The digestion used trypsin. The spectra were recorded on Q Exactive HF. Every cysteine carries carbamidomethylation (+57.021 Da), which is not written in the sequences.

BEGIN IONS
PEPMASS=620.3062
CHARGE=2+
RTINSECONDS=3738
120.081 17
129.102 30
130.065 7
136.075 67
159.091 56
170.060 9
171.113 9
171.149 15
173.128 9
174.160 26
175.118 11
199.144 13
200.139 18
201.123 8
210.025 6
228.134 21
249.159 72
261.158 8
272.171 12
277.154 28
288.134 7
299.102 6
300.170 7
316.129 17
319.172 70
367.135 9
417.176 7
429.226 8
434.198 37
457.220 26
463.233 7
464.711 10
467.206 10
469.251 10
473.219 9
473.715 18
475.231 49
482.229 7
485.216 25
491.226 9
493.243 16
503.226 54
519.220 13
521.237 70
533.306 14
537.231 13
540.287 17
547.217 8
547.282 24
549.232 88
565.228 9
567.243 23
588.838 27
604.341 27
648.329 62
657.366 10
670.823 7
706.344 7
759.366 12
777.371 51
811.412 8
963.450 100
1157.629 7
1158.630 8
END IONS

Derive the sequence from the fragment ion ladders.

Precursor: m/z 620.3062; charge: 2+; neutral mass: 1238.598 Da.

Start at 19.018 (water plus a proton) and follow the y series from the C-terminus:
y1 175.118: +156.100 = R
y3 319.172: +144.054 = a gap (could be G + S, in either order)
y4 434.198: +115.026 = perhaps D
y5 547.282: +113.084 = L/I
y6 648.329: +101.047 = T
y7 777.371: +129.042 = E
y8 963.450: +186.079 = W
The whole peptide (MH+) lies 276.16 above the last y ion, matching a gap (could be L/I + Y, in either order)

b series (read from the N-terminus; start 1.007, a proton):
b2 277.154: +276.147 = a gap (could be L/I + Y, in either order)
b3 463.233: +186.079 = W

Putting the steps together: [276.147]WETL[115.026][144.054]R. This is not a full sequence. Leu and Ile weigh the same, so both are written L.

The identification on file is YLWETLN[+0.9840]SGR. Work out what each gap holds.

The gap of 276.147 is YL, calculated 276.147.
The gap of 115.026 is N[+0.9840], calculated 115.027.
The gap of 144.054 is SG, calculated 144.053.
Calculated mass 1238.593 Da; observed 1238.598 Da.

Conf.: confident
Interpreted peaks:
m/z 136.075: imm Y
m/z 159.091: imm W
m/z 175.118: y1
m/z 249.159: a2
m/z 277.154: b2
m/z 288.134: WE-CO internal
m/z 300.170: LW internal
m/z 316.129: WE internal
m/z 319.172: y3
m/z 417.176: y4-NH3
m/z 434.198: y4
m/z 463.233: b3
m/z 473.219: y8-H2O++
m/z 473.715: y8-NH3++
m/z 482.229: y8++
m/z 547.282: y5
m/z 648.329: y6
m/z 759.366: y7-H2O
m/z 777.371: y7
m/z 963.450: y8